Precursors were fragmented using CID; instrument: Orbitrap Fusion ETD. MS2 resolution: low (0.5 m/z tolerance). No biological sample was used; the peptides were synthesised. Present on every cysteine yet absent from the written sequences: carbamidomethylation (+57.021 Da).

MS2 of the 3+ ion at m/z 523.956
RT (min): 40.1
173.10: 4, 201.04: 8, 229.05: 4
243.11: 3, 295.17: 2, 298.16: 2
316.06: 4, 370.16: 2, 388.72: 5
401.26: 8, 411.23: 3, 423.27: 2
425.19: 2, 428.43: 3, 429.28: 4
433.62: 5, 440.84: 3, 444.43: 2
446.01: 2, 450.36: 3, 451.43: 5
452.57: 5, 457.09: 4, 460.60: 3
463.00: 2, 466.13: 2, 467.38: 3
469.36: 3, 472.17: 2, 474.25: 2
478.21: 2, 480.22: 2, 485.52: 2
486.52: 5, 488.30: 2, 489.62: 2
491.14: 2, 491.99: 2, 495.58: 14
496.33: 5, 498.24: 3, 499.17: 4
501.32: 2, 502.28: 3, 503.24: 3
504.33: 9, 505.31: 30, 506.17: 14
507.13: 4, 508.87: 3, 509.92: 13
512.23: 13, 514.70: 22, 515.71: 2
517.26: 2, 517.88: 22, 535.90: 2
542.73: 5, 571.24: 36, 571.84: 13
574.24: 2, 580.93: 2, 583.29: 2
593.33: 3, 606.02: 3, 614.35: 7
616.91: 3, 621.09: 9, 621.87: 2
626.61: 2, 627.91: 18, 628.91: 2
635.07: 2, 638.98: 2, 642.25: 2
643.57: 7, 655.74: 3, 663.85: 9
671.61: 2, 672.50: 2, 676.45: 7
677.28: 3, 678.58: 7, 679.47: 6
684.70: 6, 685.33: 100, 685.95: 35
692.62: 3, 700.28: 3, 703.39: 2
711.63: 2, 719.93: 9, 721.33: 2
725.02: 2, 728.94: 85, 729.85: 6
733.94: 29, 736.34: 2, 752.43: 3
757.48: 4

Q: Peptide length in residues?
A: Residue count: 14.

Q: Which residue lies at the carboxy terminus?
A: That is lysine (K).

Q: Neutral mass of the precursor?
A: 1568.846 Da, obtained as 3 × (m/z − 1.00728).

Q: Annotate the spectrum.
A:
y12++ 685.33
y13++ 728.94
y10++ 571.24
y11++ 627.91
y13-H2O++ 719.93
b2 201.04
b3 316.06
b4 429.28
y6 752.43

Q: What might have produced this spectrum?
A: LSDIGFGKLETYVK (0.99)